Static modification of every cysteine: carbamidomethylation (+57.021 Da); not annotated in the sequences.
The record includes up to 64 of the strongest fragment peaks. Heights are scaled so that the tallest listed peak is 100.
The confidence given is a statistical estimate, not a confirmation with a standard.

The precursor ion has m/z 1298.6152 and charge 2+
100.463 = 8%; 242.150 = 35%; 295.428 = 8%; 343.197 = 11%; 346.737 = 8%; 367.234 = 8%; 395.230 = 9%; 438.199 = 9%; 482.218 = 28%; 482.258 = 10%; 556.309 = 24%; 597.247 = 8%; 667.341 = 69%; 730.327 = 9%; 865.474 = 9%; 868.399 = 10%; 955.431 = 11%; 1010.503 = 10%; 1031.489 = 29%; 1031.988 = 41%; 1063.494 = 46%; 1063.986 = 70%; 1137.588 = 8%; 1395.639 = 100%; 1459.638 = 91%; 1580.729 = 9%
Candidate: LQTQPPSLSGQPPM(ox)YSGTLDCFR
Confidence in the match: 90%
Molecular formula: C112H174N30O37S2; Precursor error: +2.3 ppm; Backbone bonds with an ion: 9 of 22; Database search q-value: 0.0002; Protein: Mitochondrial carnitine/acylcarnitine carrier protein (Slc25a20, Q9Z2Z6); Location: 38-60; Organism: Mus musculus; Measured neutral mass: 2595.216 Da
Identified fragments:
b2	242.150
b3	343.197
internal PPSL	395.230
y3	482.218
internal PPSLS	482.258
y4	597.247
y12++	730.327
b8	865.474
y7	868.399
y8	955.431
y19-CH4SO++	1031.489
y19-CH4SO++ iso1	1031.988
y19++	1063.494
y19++ iso1	1063.986
b11	1137.588
y12-CH4SO	1395.639
y12	1459.638

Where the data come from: Biological source: Mus musculus. Sample conditions: strain: NIH3T3; material: cell lysate; extract: biotinylated 20(S)-hydroxycholesterol probe pulldown. Peptides were produced with trypsin as the protease. The fragments were produced by HCD.